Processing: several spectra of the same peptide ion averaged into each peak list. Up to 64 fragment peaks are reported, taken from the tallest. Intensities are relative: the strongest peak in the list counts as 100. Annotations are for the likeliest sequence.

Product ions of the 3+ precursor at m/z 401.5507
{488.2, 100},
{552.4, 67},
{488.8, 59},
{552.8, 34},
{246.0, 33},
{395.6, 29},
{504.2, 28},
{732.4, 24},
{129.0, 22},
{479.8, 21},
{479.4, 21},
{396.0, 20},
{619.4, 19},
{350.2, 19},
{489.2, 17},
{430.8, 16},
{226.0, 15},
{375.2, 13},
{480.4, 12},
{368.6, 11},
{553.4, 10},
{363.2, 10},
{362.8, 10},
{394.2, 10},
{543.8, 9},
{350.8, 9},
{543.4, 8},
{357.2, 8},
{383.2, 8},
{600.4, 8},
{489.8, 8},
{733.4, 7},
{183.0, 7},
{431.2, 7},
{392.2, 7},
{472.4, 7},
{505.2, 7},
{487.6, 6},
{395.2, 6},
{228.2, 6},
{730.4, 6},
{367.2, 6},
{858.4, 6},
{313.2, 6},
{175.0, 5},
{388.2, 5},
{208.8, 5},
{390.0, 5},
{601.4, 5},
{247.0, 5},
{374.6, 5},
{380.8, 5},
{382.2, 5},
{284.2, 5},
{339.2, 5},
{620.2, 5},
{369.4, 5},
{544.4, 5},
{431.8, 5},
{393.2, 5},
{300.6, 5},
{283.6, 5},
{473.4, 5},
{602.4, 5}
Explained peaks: 246.0 [y2], 375.2 [y3], 504.2 [y4], 619.4 [y5], 732.4 [y6], 430.8 [y7^2], 488.2 [y8^2], 552.4 [y9^2], 368.6 [y9^3], 228.2 [b2], 350.2 [b6^2], 357.2 [y3-18], 543.4 [y9-18^2], 479.4 [b8^2 or y8-18^2], 395.6 [p-18^3], 505.2 [y4 M+1], 733.4 [y6 M+1]
Top hit: VKDKLDEEAR
Certainty: 0.99
Mods: none; Chemical formula: C50H87N15O19; Calculated mass: 1201.6303 Da; Order not shown by the fragments: A9-R10

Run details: Organism(s): Danio rerio. Fragmentation used: CID. Fragment tolerance: 0.5 m/z.